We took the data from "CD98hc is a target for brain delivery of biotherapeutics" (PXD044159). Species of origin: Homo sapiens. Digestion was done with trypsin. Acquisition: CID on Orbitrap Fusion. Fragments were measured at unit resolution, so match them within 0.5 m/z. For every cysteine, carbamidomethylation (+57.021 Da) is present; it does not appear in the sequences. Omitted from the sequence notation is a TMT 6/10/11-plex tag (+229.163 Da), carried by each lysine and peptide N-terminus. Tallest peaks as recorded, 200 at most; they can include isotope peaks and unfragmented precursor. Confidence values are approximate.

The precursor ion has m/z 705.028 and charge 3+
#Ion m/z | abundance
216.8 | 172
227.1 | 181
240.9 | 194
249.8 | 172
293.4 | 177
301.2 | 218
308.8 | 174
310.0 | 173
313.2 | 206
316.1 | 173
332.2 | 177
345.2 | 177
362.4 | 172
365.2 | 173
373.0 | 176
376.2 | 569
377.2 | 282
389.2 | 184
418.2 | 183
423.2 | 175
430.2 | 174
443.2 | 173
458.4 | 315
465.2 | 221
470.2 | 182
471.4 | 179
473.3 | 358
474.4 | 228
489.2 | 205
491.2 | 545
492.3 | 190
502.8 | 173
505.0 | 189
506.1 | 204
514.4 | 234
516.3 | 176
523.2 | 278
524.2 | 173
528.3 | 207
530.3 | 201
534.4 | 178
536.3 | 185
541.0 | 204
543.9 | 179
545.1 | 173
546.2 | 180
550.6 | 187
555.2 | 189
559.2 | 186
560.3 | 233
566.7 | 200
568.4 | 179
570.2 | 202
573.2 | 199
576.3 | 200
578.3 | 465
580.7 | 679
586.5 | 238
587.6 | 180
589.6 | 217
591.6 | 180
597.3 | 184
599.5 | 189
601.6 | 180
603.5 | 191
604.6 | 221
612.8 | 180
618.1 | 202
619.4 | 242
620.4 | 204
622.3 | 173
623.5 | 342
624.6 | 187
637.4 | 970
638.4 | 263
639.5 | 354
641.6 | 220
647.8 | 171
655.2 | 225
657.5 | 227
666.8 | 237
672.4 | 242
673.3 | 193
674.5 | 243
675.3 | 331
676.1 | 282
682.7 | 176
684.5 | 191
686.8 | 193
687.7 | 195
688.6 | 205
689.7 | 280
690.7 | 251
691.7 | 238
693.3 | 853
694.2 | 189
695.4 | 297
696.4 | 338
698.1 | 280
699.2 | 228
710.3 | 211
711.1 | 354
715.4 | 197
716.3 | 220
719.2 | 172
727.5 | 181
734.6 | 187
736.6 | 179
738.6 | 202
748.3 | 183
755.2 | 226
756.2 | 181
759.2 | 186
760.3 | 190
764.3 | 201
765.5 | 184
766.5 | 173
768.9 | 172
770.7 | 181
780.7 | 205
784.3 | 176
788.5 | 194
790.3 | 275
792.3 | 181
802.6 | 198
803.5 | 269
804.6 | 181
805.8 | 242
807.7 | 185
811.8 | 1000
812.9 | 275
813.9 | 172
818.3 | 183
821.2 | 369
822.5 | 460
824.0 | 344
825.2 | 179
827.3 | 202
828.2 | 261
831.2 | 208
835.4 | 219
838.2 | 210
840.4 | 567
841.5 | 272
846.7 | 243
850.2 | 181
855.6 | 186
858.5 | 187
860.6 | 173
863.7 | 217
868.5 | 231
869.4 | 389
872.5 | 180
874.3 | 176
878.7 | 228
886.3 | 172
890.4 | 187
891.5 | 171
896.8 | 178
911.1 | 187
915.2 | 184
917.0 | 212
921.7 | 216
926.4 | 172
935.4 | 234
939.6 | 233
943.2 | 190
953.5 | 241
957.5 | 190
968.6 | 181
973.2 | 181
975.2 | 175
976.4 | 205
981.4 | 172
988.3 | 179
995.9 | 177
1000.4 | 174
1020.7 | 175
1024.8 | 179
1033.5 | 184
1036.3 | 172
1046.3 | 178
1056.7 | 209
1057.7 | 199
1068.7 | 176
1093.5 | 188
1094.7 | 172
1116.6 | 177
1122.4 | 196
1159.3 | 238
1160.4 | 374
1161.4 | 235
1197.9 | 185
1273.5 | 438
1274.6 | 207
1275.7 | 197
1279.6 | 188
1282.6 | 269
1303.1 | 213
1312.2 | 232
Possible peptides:
  FPELEAEDIFDSDK: 0.99
Elemental formula: C90[13C]8H147N17[15N]2O32 | Calculated mass: 2112.0669 Da | Share of listed intensity explained: 19% | Backbone bonds with an ion: 7 of 13 | Taxon: Homo sapiens | Measured neutral mass: 2112.062 Da
Matched peaks:
376.2,y1
491.2,y2
492.3,y2 iso1
578.3,y3
580.7,b8++
637.4,b9++
675.3,y4-H2O
693.3,y4
694.2,y4 iso1
711.1,b10++
716.3,b4
811.8,b12++
840.4,y5
841.5,y5 iso1
953.5,y6
1160.4,b8
1161.4,b8 iso1
1273.5,b9
1274.6,b9 iso1